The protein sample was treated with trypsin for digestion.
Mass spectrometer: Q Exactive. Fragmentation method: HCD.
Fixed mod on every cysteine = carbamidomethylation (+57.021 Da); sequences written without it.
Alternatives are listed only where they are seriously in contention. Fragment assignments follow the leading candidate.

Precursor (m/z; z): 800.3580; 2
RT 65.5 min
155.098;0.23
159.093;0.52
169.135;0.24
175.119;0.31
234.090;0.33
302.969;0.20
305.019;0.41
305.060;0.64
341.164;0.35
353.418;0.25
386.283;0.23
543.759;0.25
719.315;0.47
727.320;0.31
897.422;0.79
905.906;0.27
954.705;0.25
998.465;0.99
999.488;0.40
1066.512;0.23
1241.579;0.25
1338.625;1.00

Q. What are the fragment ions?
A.
y1 175.119
y5 727.320
y7 897.422
y8 998.465
y10 1241.579
y11 1338.625
a2 234.090
Imm-W 159.093

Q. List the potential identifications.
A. {"CTPGWTGLYCTQR": "99%"}

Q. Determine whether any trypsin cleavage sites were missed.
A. The peptide contains none.

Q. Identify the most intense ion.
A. m/z 1338.625 is due to y11, that is, the last 11 residues (PGWTGLYCTQR), charge 1+.